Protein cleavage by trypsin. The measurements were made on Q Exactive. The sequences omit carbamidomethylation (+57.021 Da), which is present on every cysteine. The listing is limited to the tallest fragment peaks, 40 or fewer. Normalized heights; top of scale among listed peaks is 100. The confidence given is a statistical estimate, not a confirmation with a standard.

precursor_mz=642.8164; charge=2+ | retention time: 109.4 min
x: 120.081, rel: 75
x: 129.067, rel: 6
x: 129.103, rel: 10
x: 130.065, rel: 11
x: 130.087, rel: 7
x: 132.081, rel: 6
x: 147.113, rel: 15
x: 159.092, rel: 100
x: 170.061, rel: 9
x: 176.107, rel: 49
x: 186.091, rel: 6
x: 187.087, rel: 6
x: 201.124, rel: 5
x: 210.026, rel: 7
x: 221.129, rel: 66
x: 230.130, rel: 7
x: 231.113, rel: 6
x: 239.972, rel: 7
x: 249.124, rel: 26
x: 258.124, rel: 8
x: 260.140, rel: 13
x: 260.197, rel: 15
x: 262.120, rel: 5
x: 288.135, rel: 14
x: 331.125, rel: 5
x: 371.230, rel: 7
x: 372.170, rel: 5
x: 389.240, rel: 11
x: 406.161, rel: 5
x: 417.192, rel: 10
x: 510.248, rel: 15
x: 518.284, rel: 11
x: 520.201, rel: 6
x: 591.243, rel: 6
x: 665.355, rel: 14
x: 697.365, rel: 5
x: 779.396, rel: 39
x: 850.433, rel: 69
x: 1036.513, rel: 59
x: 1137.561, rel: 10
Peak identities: 147.113 y1 +K; 260.197 y2 +L; 389.240 y3 +E; 518.284 y4 +E; 665.355 y5 +F; 779.396 y6 +N; 850.433 y7 +A; 1036.513 y8 +W; 1137.561 y9 +T; 249.124 b2 +FT; 129.103 y1-18; 130.087 y1-17; 371.230 y3-18; 510.248 y8-17(2+); 231.113 b2-18; 417.192 b3-18; 221.129 a2; 230.130 int. WA-28; 258.124 int. WA; 260.140 int. TW-28; 262.120 int. NF; 288.135 int. TW; 372.170 int. WAN; 406.161 int. FEE; 120.081 imm F; 159.092 imm W
Plausible peptides:
1. FTWANFEELK [99%]
Intensity explained: 82% | Backbone bonds with an ion: 9 of 9